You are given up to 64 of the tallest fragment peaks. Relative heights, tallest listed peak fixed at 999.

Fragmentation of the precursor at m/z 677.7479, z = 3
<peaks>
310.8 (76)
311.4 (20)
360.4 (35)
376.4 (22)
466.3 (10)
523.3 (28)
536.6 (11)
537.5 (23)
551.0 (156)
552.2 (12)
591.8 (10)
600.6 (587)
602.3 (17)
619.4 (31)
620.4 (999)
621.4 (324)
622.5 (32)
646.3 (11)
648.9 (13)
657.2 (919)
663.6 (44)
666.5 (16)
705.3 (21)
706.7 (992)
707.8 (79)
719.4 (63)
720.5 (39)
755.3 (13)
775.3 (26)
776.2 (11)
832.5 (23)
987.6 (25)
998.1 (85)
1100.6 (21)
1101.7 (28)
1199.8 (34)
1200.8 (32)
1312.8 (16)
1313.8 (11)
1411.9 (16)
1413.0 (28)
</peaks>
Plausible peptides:
1. (tmt)-GLVFEPDIVLVPFK(tmt) | almost certain
Modifications: a TMT 6/10/11-plex tag on the N-terminus and a TMT 6/10/11-plex tag on K14 | Calculated monoisotopic mass: 2030.2222 Da | Precursor error: -0.2 ppm | Bond coverage: 8 of 13 | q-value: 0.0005 | Protein: Uncharacterized protein (PAPYR_3396, A0ABQ8UMH8) | Residues: 648-661 | Residues whose order the peaks leave open: G1-E5, P6-D7
Matched peaks: 310.8 [y3++], 360.4 [y4++], 376.4 [y1], 523.3 [y2], 551.0 [b8++], 600.6 [b9++], 620.4 [y3], 621.4 [y3 isotope], 657.2 [b10++], 706.7 [b11++], 719.4 [y4], 775.3 [b5], 776.2 [b5 isotope], 832.5 [y5], 987.6 [b7], 1100.6 [b8], 1199.8 [b9], 1200.8 [b9 isotope], 1312.8 [b10], 1313.8 [b10 isotope], 1411.9 [b11]

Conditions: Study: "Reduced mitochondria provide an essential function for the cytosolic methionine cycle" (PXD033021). Source organism: Paratrimastix pyriformis. Experimental condition: material: cells; tmt channels: differential centrifugation subcellular fractions (LOPIT). Protease for the digest: trypsin. How were the spectra acquired? On Orbitrap Fusion, using CID. Fragment masses are of low resolution, good to about 0.5 m/z.